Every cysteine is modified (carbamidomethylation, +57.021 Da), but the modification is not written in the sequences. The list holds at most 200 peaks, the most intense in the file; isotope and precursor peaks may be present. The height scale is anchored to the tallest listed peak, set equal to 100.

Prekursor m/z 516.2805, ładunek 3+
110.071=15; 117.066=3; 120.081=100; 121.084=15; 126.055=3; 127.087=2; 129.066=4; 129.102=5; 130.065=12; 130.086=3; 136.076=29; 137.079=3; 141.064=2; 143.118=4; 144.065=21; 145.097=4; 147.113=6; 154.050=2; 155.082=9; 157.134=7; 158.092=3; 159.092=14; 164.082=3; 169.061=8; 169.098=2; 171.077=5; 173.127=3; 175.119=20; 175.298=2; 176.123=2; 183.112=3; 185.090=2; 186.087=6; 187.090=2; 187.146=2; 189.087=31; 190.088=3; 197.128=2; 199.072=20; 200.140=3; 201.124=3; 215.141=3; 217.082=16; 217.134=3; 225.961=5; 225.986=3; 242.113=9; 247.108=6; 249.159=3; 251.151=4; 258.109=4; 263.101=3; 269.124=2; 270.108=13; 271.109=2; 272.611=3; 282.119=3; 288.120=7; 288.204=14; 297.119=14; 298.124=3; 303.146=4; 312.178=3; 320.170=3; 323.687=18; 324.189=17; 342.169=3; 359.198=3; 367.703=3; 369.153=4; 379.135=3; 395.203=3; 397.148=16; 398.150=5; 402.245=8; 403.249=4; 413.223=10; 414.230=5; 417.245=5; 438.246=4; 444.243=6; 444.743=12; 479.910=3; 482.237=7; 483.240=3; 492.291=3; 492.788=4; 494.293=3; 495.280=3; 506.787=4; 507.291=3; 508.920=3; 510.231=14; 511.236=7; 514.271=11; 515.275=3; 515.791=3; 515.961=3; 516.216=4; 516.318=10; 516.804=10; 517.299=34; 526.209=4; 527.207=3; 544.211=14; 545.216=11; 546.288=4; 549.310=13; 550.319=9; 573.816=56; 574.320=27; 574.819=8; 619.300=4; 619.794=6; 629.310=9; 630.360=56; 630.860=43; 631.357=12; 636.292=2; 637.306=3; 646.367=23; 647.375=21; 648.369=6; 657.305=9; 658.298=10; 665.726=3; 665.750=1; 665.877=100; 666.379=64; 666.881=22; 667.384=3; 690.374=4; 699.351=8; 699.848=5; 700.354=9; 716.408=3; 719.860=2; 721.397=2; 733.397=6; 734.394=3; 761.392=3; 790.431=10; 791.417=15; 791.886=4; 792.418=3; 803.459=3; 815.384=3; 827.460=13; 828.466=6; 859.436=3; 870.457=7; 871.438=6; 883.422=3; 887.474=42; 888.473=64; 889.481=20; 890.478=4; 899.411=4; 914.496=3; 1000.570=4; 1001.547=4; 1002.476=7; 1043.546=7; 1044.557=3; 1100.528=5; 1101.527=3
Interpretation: DTALYRPALEELR (secure)
Formula: C68H111N19O22 | Calculated mass: 1545.8151 Da | Backbone bonds with an ion: 10 of 12 | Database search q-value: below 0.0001
Peak labels: 175.119 is y1 | 288.204 is y2 | 417.245 is y3 | 546.288 is y4 | 827.460 is y7 | 492.291 is y8 2+ | 573.816 is y9 2+ | 630.360 is y10 2+ | 665.877 is y11 2+ | 716.408 is y12 2+ | 217.082 is b2 | 288.120 is b3 | 1001.547 is b9 | 158.092 is y1-NH3 | 199.072 is b2-H2O | 270.108 is b3-H2O | 870.457 is b8-H2O | 871.438 is b8-NH3 | 189.087 is a2 | 169.098 is internal PA | 320.170 is internal YR | 136.076 is imm(Y) | 137.079 is imm(Y) 13C | 176.123 is y1 13C | 190.088 is a2 13C | 271.109 is b3-H2O 13C | 574.320 is y9 2+ 13C | 574.819 is y9 2+ 13C2 | 630.860 is y10 2+ 13C | 631.357 is y10 2+ 13C2 | 666.379 is y11 2+ 13C | 666.881 is y11 2+ 13C2 | 667.384 is y11 2+ 13C3 | 828.466 is y7 13C
Probably co-isolated: EGQYGSSLHVWDWTTHR [z=4] - 312.178 is y2 | 413.223 is y3 | 514.271 is y4 | 700.354 is y5 | 815.384 is y6 | 1100.528 is y8

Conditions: Source organism: Scophthalmus maximus. The sample: material: liver lipid droplets; time: 48 hours post-injection; treatment: PBS injection (control). The digesting enzyme was trypsin. For these measurements the instrument was Q Exactive HF and fragmentation was done by HCD.